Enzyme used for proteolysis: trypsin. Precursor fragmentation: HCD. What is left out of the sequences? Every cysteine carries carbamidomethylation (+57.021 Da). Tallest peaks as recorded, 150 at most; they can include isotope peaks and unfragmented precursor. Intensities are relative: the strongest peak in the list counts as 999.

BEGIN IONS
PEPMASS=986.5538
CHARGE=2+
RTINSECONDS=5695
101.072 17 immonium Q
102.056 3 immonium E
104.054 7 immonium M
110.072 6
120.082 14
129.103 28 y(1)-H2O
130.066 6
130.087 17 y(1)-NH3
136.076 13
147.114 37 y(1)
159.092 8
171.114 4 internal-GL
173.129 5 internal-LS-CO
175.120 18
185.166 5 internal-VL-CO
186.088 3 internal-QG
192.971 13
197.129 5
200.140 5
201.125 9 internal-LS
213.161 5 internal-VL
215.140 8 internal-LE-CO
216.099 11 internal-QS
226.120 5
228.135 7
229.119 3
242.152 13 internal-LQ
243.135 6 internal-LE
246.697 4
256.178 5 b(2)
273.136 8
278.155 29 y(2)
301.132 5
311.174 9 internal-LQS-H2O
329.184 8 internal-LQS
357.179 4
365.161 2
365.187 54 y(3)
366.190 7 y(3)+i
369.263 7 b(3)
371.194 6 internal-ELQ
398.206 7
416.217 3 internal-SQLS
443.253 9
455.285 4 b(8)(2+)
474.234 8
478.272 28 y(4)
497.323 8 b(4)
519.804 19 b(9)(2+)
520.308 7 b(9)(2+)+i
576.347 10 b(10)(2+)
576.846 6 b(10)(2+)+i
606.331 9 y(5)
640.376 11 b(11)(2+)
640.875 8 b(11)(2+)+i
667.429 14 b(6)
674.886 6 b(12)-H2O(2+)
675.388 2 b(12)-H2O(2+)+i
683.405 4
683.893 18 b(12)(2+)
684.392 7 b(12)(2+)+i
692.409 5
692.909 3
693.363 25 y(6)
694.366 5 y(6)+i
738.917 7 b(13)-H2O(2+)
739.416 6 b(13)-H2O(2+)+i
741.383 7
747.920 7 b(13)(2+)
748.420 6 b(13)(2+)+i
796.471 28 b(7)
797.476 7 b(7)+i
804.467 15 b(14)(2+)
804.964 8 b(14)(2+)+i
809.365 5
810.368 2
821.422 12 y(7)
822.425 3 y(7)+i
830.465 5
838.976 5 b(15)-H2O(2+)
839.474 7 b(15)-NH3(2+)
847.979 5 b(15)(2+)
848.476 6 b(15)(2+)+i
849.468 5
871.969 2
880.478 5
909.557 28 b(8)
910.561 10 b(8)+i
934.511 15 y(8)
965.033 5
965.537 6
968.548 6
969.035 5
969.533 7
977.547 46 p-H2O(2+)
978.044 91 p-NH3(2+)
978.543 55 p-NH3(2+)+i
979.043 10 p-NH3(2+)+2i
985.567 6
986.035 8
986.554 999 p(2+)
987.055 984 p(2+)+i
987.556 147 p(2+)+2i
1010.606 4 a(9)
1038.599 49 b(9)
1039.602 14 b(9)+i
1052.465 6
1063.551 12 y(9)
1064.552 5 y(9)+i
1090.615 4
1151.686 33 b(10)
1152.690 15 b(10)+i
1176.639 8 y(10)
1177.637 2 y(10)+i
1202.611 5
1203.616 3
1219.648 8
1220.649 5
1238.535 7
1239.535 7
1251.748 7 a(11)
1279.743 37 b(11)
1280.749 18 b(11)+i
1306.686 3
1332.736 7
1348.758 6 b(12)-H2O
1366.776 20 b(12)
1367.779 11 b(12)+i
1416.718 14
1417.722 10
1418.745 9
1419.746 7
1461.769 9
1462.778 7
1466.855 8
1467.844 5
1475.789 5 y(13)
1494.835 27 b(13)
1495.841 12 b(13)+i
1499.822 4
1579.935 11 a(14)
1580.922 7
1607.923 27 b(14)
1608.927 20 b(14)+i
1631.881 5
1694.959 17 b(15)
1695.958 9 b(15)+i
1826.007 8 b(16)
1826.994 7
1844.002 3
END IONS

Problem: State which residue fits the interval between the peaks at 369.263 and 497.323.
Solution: The peaks are 128.060 apart, matching glutamine (Q) with residue mass 128.059.

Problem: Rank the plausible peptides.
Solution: RVLQGLEIELQSQLSMK (firm, 99%)

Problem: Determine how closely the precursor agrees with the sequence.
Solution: Referenced to the computed m/z of 986.5484, the error is +5.4 ppm.